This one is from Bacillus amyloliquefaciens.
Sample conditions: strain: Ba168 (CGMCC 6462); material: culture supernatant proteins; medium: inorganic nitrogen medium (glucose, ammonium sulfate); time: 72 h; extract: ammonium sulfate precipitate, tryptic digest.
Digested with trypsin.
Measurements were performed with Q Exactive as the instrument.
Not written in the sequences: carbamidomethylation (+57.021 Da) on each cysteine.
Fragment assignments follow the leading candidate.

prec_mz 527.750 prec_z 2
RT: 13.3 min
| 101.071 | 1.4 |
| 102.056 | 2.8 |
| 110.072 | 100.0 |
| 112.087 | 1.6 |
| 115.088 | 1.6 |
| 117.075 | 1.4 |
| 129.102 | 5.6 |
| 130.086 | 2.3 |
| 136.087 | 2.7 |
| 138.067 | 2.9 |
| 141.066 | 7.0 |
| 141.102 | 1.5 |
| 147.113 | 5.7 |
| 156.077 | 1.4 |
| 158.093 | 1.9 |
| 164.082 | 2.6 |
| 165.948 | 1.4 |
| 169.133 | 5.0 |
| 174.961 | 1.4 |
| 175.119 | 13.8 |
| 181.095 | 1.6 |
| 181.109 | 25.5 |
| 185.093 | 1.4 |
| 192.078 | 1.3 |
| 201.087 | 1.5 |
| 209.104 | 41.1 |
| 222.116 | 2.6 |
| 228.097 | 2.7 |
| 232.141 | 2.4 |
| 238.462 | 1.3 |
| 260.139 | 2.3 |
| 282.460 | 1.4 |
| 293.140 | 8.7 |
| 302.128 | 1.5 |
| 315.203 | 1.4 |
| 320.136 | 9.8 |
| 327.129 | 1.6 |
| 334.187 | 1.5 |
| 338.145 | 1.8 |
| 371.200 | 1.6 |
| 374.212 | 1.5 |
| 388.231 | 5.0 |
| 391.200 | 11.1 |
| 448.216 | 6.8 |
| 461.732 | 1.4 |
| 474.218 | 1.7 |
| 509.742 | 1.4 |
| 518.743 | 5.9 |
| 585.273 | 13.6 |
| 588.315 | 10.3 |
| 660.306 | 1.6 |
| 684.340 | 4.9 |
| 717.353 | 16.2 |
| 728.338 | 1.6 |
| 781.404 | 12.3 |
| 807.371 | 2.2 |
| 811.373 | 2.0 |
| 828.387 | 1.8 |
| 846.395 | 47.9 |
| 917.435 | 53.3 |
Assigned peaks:
175.119 y1 +R
388.231 y3 +NV
588.315 y5 +AE
717.353 y6 +E
846.395 y7 +E
917.435 y8 +A
209.104 b2 +HA
338.145 b3 +E
158.093 y1-NH3
371.200 y3-NH3
828.387 y7-H2O
320.136 b3-H2O
181.109 a2
518.743 precursor-H2O(2+)
201.087 int AE
102.056 imm(E)
110.072 imm(H)
112.087 imm(R-NH3)
Rank 1: HAEEAENVR, probability 99%
Molecular formula: C42H67N15O17
Theoretical neutral mass: 1053.4839 Da
Intensity explained: 71%
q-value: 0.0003
Precursor neutral mass: 1053.485 Da